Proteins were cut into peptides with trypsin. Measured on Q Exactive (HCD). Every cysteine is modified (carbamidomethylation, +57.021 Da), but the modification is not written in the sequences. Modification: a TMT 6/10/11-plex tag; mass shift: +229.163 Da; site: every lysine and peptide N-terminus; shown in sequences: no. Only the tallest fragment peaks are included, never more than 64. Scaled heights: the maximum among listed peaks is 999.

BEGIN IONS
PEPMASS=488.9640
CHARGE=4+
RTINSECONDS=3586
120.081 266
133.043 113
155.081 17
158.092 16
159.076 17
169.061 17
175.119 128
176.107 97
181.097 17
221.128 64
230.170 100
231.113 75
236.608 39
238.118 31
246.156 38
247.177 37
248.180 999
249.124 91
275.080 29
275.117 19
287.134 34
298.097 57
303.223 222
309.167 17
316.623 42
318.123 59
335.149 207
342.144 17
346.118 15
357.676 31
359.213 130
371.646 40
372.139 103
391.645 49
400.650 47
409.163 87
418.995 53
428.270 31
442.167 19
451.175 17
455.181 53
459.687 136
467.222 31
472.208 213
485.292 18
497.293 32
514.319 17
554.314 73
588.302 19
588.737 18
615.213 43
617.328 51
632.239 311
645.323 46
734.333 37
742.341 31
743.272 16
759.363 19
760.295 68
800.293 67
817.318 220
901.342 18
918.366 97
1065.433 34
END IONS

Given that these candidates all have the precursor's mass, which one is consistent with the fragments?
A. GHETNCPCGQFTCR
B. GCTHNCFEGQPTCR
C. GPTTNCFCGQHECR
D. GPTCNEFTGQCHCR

Candidate D: GPTCNEFTGQCHCR.

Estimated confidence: 0.99
Labelled peaks: 175.119 y1, 335.149 y2, 472.208 y3, 236.608 y3^2+, 632.239 y4, 316.623 y4^2+, 760.295 y5, 817.318 y6, 409.163 y6^2+, 918.366 y7, 459.687 y7^2+, 1065.433 y8, 485.292 b3, 645.323 b4, 759.363 b5, 158.092 y1-NH3, 318.123 y2-NH3, 455.181 y3-NH3, 615.213 y4-NH3, 743.272 y5-NH3, 372.139 y5-NH3^2+, 800.293 y6-NH3, 400.650 y6-NH3^2+, 901.342 y7-NH3, 451.175 y7-NH3^2+, 588.737 y9-H2O^2+, 742.341 b5-NH3, 617.328 a4, 159.076 internal TG, 221.128 internal FT-CO, 231.113 internal FT-H2O, 249.124 internal FT, 275.080 internal CN, 287.134 internal TGQ, 298.097 internal CH, 346.118 internal GQC, 120.081 imm(F), 133.043 imm(C(cam)), 230.170 intact tag